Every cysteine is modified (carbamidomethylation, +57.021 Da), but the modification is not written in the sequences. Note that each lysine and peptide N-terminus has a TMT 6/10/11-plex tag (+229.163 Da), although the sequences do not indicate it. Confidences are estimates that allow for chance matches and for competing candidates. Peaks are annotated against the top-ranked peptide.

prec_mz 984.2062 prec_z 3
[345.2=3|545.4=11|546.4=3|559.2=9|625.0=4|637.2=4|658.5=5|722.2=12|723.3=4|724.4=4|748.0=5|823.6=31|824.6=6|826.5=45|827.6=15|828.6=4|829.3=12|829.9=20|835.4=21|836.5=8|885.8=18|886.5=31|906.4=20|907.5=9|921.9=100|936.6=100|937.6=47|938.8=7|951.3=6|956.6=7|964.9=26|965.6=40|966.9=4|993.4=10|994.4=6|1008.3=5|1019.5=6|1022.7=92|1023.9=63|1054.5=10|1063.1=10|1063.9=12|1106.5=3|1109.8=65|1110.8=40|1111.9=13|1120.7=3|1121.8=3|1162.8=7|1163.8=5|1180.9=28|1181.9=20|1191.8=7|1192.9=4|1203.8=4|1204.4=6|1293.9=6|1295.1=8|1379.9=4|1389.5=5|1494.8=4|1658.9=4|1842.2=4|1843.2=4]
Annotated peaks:
- y3 +GLR, 345.2
- y5 +SL, 545.4
- y6 +L, 658.5
- y8 +PA, 826.5
- y10 +PV, 1022.7
- y11 +S, 1109.8
- y12 +A, 1180.9
- y13 +L, 1293.9
- y20(2+), 1008.3
- b5, 823.6
- b6 +L, 936.6
- b8 +PS, 1120.7
- b9 +A, 1191.8
- b12 +GMD, 1494.8
- b13(2+) +Y, 829.3
- b14(2+) +L, 885.8
- b15 +A, 1842.2
- b15(2+), 921.9
- b16(2+) +S, 964.9
- b18(2+) +PV, 1063.1
- b21(2+) +PAL, 1203.8
- y12-H2O, 1162.8
- b18-H2O(2+) or b18-NH3(2+), 1054.5
- y5 isotope, 546.4
- b5 isotope, 824.6
- y8 isotope, 827.6
- b6 isotope, 937.6
- y11 isotope, 1110.8
- y12 isotope, 1181.9
- b9 isotope, 1192.9
- b15 isotope, 1843.2
Best match: IYMSVLPSAGMDYLASPVPALSLGLR
Confidence in the match: 99%
Not ruled out: none found
Modified residues: only the fixed ones | Species: Paratrimastix pyriformis | Observed mass: 2949.597 Da | Order not fixed by the main ion series: I1-V5, P7-S8, G10-D12, P17-V18, P19-A20, S22-L23, G24-R26

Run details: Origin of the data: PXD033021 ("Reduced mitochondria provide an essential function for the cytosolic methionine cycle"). Sample organism: Paratrimastix pyriformis. Sample details: material: cells; tmt channels: differential centrifugation subcellular fractions (LOPIT). Digestion: trypsin. Instrument: Orbitrap Fusion, CID. Fragments were measured at unit resolution, so match them within 0.5 m/z.